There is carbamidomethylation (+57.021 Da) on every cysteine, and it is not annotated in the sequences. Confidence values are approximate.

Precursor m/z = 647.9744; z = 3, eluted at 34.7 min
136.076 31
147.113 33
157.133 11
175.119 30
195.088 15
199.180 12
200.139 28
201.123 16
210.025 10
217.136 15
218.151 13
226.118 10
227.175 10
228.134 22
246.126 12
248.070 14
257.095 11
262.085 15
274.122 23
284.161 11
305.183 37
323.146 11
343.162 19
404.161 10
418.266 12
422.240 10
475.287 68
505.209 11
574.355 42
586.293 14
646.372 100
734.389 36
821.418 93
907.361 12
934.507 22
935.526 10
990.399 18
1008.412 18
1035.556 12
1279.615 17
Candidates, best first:
  LCTCKDETLSCVGLSAK: 99%
Theoretical neutral mass: 1940.9006 Da
Intensity explained: 63%
Observed mass: 1940.901 Da
Residues the ladder does not order: L1-C2, T3-K5, D6-E7
Fragment matches:
mz,ion
147.113,y1
200.139,y2-18
201.123,y2-17
218.151,y2
246.126,a2
248.070,int SC
262.085,int CT
274.122,b2
305.183,y3
323.146,b5-18^2+
404.161,int CKD
418.266,y4
475.287,y5
505.209,int TCKD
574.355,y6
734.389,y7
821.418,y8
907.361,b7
934.507,y9
990.399,b8-18
1008.412,b8
1035.556,y10
1279.615,y12

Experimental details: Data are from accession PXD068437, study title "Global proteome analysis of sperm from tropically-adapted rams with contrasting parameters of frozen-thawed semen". The sample is from Ovis aries. Recorded for this sample: strain: hair sheep. Protease used: trypsin. Instrument: Q Exactive Plus.